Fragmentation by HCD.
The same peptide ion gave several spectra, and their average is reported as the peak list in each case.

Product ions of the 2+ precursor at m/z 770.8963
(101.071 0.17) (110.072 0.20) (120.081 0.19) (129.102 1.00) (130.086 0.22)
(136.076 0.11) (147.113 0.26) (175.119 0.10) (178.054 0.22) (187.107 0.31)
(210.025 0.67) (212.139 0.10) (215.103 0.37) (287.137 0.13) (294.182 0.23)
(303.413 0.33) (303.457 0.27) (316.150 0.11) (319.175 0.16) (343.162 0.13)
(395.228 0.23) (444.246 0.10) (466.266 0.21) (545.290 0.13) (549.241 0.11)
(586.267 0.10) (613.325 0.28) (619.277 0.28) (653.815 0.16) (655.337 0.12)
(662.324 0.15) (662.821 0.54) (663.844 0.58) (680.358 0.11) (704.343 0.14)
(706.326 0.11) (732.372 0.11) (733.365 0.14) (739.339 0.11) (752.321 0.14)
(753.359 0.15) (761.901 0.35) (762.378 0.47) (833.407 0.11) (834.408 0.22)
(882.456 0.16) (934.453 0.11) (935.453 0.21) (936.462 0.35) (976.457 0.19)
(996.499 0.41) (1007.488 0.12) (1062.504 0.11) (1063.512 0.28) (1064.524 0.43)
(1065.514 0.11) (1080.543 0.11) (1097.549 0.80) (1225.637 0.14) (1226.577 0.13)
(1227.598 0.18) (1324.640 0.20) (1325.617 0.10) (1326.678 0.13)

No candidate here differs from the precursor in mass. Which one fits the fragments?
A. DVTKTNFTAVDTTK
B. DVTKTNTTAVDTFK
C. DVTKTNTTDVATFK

The answer is C, DVTKTNTTDVATFK.

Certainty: high, 99%
Marked peaks: immonium F 120.081, y1-H2O 129.102, y1-NH3 130.086, y1 147.113, a2 187.107, b2 215.103, y2 294.182, b3 316.150, y3 395.228, b4 444.246, y4 466.266, b5 545.290, y11 2+ 613.325, y12-NH3 2+ 655.337, y12 2+ 663.844, y6 680.358, p-NH3 2+ 762.378, y8 882.456, b9 976.457, y9 996.499, y10 1097.549, y11 1225.637, y12 1326.678